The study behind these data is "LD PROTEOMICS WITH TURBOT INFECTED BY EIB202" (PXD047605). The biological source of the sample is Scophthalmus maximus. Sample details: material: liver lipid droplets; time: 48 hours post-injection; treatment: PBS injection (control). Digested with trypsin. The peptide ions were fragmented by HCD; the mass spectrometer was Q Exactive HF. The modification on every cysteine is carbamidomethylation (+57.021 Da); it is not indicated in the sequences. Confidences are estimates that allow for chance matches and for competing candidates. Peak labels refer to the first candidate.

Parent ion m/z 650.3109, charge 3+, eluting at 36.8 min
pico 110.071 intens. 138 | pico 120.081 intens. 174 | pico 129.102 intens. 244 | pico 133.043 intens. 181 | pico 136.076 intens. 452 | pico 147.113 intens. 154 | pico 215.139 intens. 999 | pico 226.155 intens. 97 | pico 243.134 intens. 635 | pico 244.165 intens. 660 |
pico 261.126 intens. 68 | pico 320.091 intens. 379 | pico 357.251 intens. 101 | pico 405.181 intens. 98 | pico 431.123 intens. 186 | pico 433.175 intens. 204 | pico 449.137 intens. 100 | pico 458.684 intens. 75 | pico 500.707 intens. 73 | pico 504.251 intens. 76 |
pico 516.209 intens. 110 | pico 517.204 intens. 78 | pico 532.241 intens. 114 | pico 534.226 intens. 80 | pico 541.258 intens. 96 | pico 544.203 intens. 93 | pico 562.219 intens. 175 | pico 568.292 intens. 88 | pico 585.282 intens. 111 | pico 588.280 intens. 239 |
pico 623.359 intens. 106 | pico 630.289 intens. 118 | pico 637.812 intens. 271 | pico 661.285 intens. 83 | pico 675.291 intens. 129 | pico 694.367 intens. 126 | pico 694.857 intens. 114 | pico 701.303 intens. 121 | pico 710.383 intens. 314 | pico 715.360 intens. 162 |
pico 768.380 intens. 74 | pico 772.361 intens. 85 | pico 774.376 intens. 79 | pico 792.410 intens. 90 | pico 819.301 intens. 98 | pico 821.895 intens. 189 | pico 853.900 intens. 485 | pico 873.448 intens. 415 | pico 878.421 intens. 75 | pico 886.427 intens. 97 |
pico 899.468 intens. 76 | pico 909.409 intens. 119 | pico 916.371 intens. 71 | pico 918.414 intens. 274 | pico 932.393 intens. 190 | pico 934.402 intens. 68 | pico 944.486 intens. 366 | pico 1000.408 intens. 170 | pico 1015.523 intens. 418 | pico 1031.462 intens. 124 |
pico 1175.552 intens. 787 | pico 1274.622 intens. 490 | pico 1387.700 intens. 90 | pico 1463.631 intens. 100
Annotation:
m/z 147.113: y1 +K
m/z 244.165: y2 +P
m/z 357.251: y3 +L
m/z 623.359: y5 +HE
m/z 710.383: y6 +S
m/z 873.448: y7 +Y
m/z 944.486: y8 +A
m/z 1015.523: y9 +A
m/z 1175.552: y10 +C
m/z 588.280: y10 2+
m/z 1274.622: y11 +V
m/z 637.812: y11 2+
m/z 1387.700: y12 +I
m/z 853.900: y15 2+ +GDM[+15.9949]
m/z 918.414: y16 2+ +E
m/z 243.134: b2 +IE
m/z 562.219: b5 +GDM[+15.9949]
m/z 774.376: b7 +IV
m/z 934.402: b8 +C
m/z 1463.631: b13
m/z 129.102: y1-H2O
m/z 226.155: y2-H2O
m/z 821.895: y15-CH4SO 2+
m/z 886.427: y16-CH4SO 2+
m/z 909.409: y16-H2O 2+
m/z 544.203: b5-H2O
m/z 215.139: a2
m/z 534.226: a5
m/z 261.126: int. M[+15.9949]I
m/z 320.091: int. GDM[+15.9949]
m/z 433.175: int. GDM[+15.9949]I
m/z 449.137: int. EGDM[+15.9949]
m/z 517.204: int. YSHE
m/z 110.071: immonium H
m/z 133.043: immonium C(cam)
m/z 136.076: immonium Y
Top candidate: IEGDM[+15.9949]IVCAAYSHELPK
Confidence in the match: almost certain, 99%
Mods: oxidation on M5
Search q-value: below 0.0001
Precursor neutral mass: 1947.911 Da